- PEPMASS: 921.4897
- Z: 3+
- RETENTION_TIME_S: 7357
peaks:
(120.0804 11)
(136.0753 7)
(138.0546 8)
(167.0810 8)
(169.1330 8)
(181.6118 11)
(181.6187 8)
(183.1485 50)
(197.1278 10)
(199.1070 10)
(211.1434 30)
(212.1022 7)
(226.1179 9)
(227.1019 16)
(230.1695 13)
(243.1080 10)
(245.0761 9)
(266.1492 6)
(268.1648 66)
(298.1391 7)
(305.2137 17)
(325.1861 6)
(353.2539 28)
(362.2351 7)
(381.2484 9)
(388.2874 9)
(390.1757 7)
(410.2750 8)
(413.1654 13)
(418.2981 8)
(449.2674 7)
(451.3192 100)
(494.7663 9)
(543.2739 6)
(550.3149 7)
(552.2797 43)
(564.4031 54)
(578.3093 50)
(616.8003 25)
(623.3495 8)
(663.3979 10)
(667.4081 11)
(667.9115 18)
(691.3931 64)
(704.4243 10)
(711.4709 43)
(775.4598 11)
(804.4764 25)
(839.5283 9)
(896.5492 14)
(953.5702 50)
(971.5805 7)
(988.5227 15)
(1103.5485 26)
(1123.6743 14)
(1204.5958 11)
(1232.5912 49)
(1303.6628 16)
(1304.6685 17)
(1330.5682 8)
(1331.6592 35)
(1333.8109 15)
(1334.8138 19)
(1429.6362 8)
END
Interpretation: [TMTpro]-GSELLS[Phospho]DDEVPLGIGGQFLK[TMTpro]
How sure: 99%
Modified residues: a TMTpro tag on the N-terminus, phosphorylation on S6 and a TMTpro tag on K20 | Intensity explained: 72% | Cleavages seen: 14 of 19 | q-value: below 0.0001 | Observed mass: 2761.447 Da | Residues the ladder does not order: S6-E9, P11-L12, G13-I14
Peak identities: imm F 120.0804, int. VP-CO 169.1330, int. PL-CO 183.1485, int. VP 197.1278, int. PL 211.1434, int. GGQ 243.1080, int. DE 245.0761, int. PLG 268.1648, cleaved tag 305.2137, b1 362.2351, int. PLGI 381.2484, int. GGQF 390.1757, b2 449.2674, y1 451.3192, a3 550.3149, y2 564.4031, b3 578.3093, a4 663.3979, y10^2 667.4081, y10^2 isotope 667.9115, b4 691.3931, y3 711.4709, b5 804.4764, y4 839.5283, y5 896.5492, y6 953.5702, b7-H3PO4 988.5227, b8-H3PO4 1103.5485, y8 1123.6743, b9-H3PO4 1232.5912, b9 1330.5682, b10-H3PO4 1331.6592, y10 1333.8109, y10 isotope 1334.8138, b10 1429.6362

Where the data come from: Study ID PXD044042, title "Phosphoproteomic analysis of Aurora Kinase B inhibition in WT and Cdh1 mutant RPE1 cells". The sample analysed here came from Homo sapiens. Sample details: strain: RPE1; material: cells; tmt mix: wild type and Cdh1 mutant, barasertib and untreated. Digestion of the proteins employed trypsin. Fragmentation: HCD; instrument: Orbitrap Eclipse.